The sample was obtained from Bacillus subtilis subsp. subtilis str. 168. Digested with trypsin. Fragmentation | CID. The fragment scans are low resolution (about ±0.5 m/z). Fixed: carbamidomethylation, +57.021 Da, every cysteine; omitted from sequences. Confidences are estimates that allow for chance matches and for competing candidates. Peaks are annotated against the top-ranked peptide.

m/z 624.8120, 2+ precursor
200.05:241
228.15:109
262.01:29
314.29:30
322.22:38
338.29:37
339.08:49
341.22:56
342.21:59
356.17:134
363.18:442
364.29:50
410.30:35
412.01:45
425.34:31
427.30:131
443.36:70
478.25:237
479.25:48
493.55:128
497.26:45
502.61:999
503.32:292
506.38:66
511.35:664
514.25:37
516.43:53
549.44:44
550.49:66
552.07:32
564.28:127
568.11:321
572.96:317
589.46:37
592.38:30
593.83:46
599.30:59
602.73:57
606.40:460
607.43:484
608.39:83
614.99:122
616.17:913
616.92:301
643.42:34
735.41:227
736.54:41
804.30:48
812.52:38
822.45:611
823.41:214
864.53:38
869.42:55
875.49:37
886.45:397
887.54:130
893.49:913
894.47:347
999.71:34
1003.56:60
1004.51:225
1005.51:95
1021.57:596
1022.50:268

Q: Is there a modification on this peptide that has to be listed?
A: No modification to report.

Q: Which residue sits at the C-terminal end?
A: Arginine, R.

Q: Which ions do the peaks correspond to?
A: 363.18 (y3 +TSR), 478.25 (y4 +D), 606.40 (y5 +K), 735.41 (y6 +E), 822.45 (y7 +S), 893.49 (y8 +A), 1021.57 (y9 +Q), 511.35 (y9++), 568.11 (y10++ +I), 228.15 (b2 +NI), 356.17 (b3 +Q), 427.30 (b4 +A), 514.25 (b5 +S), 643.42 (b6 +E), 886.45 (b8 +KD), 875.49 (y8-H2O), 1003.56 (y9-H2O), 1004.51 (y9-NH3), 338.29 (b3-H2O), 410.30 (b4-NH3), 497.26 (b5-NH3), 869.42 (b8-NH3), 200.05 (a2), 616.17 (precursor-H2O++), 364.29 (y3 isotope), 479.25 (y4 isotope), 736.54 (y6 isotope), 823.41 (y7 isotope), 887.54 (b8 isotope), 894.47 (y8 isotope), 1005.51 (y9-NH3 isotope), 1022.50 (y9 isotope)

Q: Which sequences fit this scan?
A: NIQASEKDTSR
Confidence in the match: 0.99

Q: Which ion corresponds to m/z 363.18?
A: The ion y3 gives the peak at m/z 363.18; it corresponds to the last 3 residues (TSR), charge 1+.